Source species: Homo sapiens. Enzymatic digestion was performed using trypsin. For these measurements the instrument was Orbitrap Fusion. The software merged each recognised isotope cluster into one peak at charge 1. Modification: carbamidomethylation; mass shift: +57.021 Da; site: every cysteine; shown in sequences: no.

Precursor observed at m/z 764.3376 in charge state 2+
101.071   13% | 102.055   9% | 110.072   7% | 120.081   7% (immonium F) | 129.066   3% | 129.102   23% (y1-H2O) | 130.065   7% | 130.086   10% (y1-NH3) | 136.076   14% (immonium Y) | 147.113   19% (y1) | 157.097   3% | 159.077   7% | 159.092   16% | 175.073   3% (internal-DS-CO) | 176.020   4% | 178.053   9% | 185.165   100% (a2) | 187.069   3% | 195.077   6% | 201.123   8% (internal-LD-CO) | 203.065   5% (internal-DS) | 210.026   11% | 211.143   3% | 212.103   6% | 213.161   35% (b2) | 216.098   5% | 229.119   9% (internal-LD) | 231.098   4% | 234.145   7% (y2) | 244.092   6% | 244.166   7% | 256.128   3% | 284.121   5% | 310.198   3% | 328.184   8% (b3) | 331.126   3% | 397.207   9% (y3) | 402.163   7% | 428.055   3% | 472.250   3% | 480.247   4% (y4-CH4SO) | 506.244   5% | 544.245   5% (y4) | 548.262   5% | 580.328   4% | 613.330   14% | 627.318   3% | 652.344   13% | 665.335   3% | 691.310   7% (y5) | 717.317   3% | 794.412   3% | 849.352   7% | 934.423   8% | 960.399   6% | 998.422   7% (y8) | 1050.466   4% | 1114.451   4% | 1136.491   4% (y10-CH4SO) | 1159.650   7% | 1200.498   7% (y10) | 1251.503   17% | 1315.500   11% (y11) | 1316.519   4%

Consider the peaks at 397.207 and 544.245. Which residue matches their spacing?
Spacing 147.038 -> methionine (M) with oxidation, residue mass 147.035.

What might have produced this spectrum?
VLDSDGSYFM[Oxidation]YSK
How sure: 99%

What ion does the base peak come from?
You are looking at a2 at m/z 185.165, which corresponds to the first 2 residues (VL), charge 1+, minus CO.

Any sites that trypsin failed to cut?
No site was missed.

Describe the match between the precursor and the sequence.
The calculated value is m/z 764.3372, and the resulting error is +0.5 ppm.

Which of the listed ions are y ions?
y1, y2, y3, y4, y5, y8, y10 and y11.